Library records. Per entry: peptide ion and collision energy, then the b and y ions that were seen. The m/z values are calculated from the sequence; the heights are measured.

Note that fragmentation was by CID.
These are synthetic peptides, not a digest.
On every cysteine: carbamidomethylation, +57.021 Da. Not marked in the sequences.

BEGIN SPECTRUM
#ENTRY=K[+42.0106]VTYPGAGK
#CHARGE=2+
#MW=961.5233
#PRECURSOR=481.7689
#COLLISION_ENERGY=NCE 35
[204.134,2] y2
[270.181,23] b2
[332.193,1] y4
[371.229,10] b3
[429.246,22] y5
[534.292,4] b4
[592.309,12] y6
[693.357,100] y7
[759.404,2] b7
[792.425,3] y8
[816.425,1] b8
END SPECTRUM

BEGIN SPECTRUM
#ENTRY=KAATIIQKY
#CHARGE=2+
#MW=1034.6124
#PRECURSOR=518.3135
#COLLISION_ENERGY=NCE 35
[182.081,19] y1
[186.616,6] b4^2+
[200.139,5] b2
[243.158,3] b5^2+
[271.176,6] b3
[310.176,36] y2
[372.224,6] b4
[418.747,5] y7^2+
[427.777,48] b8^2+
[438.235,16] y3
[485.308,33] b5
[551.319,22] y4
[598.392,59] b6
[664.403,13] y5
[726.451,100] b7
[765.451,16] y6
[836.488,35] y7
[854.546,33] b8
[907.525,56] y8
END SPECTRUM

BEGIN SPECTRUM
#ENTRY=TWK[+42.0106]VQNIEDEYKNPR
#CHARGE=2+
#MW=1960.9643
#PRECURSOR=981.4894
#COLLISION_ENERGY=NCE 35
[288.134,1] b2
[386.215,28] y3
[456.751,1] b7^2+
[458.240,40] b3
[514.310,16] y4
[557.308,18] b4
[582.288,2] y9^2+
[639.310,2] y10^2+
[643.307,2] b10^2+
[677.373,41] y5
[685.367,7] b5
[703.339,3] y11^2+
[752.873,15] y12^2+
[788.886,5] b12^2+
[799.410,8] b6
[806.416,77] y6
[837.926,100] y13^2+
[894.434,10] b14^2+
[912.494,25] b7
[921.442,50] y7
[930.966,8] y14^2+
[1041.536,6] b8
[1050.485,87] y8
[1156.563,15] b9
[1163.569,30] y9
[1277.612,66] y10
[1285.606,10] b10
[1405.671,54] y11
[1448.669,9] b11
[1504.739,58] y12
[1576.764,9] b12
[1674.845,13] y13
[1690.807,22] b13
[1787.860,1] b14
END SPECTRUM

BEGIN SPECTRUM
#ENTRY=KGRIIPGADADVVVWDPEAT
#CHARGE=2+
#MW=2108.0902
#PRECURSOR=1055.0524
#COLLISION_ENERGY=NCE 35
[342.225,3] b3
[417.198,36] y4
[455.309,2] b4
[532.225,7] y5
[547.801,2] b11^2+
[568.393,20] b5
[597.336,4] b12^2+
[646.870,5] b13^2+
[665.446,1] b6
[696.404,6] b14^2+
[718.304,9] y6
[789.444,10] b15^2+
[793.504,3] b8
[817.373,7] y7
[846.957,100] b16^2+
[895.483,2] b17^2+
[908.531,27] b9
[916.441,3] y8
[960.005,19] b18^2+
[962.494,1] y18^2+
[979.568,3] b10
[991.005,4] y19^2+
[995.523,40] b19^2+
[1015.509,10] y9
[1094.595,24] b11
[1193.664,13] b12
[1201.573,5] y11
[1292.732,26] b13
[1391.801,35] b14
[1541.712,12] y15
[1577.880,18] b15
[1692.907,64] b16
END SPECTRUM